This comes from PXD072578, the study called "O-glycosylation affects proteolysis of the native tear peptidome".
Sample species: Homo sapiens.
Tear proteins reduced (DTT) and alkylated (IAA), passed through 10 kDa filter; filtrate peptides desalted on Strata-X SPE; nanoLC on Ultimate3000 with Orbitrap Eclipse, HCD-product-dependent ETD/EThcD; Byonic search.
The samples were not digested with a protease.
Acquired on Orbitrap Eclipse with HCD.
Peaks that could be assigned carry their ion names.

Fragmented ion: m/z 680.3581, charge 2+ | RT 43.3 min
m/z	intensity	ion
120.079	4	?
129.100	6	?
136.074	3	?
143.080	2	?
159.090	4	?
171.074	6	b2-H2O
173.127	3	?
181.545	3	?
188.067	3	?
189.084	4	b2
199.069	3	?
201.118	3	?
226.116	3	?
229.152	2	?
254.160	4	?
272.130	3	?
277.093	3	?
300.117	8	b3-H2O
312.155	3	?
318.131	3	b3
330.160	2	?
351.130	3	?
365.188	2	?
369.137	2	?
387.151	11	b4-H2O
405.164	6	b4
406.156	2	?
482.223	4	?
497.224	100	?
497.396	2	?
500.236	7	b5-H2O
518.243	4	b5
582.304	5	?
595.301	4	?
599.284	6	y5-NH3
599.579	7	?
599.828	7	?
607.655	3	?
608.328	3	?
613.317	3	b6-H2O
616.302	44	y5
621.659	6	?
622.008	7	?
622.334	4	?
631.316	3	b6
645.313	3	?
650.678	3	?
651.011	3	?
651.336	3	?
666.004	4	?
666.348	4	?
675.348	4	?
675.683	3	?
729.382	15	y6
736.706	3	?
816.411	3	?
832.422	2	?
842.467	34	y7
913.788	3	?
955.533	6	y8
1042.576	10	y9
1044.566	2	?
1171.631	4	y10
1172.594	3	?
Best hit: STESILIPRQSE - very strong, 99%
Modified residues: none; Elemental formula: C57H98N16O22; Explained intensity: 40%; Bond coverage: 6 of 11; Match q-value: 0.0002; Observed mass: 1358.702 Da; Order not shown by the fragments: S1-T2, P8-E12